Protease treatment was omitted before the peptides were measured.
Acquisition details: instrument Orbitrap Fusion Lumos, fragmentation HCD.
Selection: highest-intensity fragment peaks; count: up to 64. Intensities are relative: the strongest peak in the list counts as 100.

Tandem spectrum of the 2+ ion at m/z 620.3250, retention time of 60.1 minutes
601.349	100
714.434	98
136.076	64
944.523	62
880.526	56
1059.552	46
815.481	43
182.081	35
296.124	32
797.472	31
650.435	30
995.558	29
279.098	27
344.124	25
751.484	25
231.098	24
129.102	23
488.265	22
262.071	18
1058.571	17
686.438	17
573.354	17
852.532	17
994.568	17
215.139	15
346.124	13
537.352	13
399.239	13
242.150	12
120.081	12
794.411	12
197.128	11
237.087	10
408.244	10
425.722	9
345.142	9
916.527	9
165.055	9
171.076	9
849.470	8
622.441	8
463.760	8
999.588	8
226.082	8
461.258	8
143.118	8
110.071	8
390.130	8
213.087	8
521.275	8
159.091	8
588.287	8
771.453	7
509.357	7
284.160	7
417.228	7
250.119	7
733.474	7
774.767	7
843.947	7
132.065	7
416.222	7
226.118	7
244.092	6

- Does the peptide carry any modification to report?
  The answer is yes: oxidation on M2.

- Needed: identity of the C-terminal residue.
  The residue is tyrosine (Y).

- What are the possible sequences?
  RM[Oxidation]IAILTENY
Confidence: firm, 99%
Runners-up: nothing close

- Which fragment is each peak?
  - 136.076: Imm-Y
- 182.081: y1
- 197.128: int. LT-H2O
- 213.087: int. TE-H2O
- 215.139: int. LT
- 226.082: int. EN-H2O
- 231.098: int. TE
- 244.092: int. EN
- 279.098: y2-NH3
- 296.124: y2
- 345.142: int. TEN
- 399.239: b7-H2O 2+
- 408.244: b7 2+
- 417.228: b3
- 463.760: b8-H2O 2+
- 488.265: b4
- 521.275: b9-NH3 2+
- 537.352: b5-CH4SO
- 573.354: a5
- 601.349: b5
- 650.435: b6-CH4SO
- 686.438: a6
- 714.434: b6
- 751.484: b7-CH4SO
- 797.472: b7-H2O
- 815.481: b7
- 880.526: b8-CH4SO
- 916.527: a8
- 944.523: b8
- 994.568: b9-CH4SO
- 1058.571: b9

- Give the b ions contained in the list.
  b3, b4, b5, b6, b7, b8 and b9.

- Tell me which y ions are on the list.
  y1 and y2.

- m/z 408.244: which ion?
  At m/z 408.244: b7 2+, corresponding to the first 7 residues (RMIAILT), charge 2+.